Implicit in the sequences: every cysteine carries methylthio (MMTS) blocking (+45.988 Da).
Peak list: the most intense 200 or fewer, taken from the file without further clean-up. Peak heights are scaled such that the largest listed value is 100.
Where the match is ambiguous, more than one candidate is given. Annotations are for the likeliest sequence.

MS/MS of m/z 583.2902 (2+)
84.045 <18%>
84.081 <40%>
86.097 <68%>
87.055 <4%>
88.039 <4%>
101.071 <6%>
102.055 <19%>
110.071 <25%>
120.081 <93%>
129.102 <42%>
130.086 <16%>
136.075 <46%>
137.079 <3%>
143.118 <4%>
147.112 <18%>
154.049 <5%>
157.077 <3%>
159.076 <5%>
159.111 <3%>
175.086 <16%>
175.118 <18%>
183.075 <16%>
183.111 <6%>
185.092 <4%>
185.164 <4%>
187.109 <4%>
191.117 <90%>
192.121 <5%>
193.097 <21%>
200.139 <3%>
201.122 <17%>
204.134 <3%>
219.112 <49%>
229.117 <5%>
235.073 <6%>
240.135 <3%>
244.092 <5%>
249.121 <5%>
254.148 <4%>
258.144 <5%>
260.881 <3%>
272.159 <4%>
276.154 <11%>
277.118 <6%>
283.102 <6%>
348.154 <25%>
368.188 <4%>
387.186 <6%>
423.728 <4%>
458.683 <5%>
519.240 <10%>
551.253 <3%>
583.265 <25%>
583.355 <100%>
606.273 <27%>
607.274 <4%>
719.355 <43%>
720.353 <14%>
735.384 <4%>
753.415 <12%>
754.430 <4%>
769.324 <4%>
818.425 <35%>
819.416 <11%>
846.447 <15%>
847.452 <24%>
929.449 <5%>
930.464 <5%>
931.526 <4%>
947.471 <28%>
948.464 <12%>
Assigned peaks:
y1+ +K	147.112
y2+ +E	276.154
y4+ +NE	519.240
y5+ +S	606.273
y6+ +L	719.355
y7+ +V	818.425
y8+ +E	947.471
b2+ +AF	219.112
b3+ +E	348.154
y1-H2O+	129.102
y1-NH3+	130.086
y2-H2O+	258.144
y3-H2O+	387.186
y8-H2O+	929.449
a2+	191.117
int(LS-H2O)	183.111
int(LS)	201.122
int(EV)	229.117
int(NE)	244.092
int(FE-CO)	249.121
int(FE)	277.118
immonium E-H2O	84.045
immonium K-NH3	84.081
immonium L/I	86.097
immonium N	87.055
immonium E	102.055
immonium F	120.081
a2+ M+1	192.121
y5+ M+1	607.274
y6+ M+1	720.353
Top candidate: AFEVLSNEEK
Est. probability: 99%
Modifications: none
Elemental formula: C51H80N12O19
Error: -0.4 ppm
Share of listed intensity explained: 61%
Taxon: Saccharomyces cerevisiae

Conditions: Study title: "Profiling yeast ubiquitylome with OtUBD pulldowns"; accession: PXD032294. This sample is of Saccharomyces cerevisiae origin. Sample details: material: whole cell lysate, affinity pulldown eluate; medium: YPD; time: mid-exponential phase. Proteolytic enzyme: trypsin. Analysis was carried out on Q Exactive.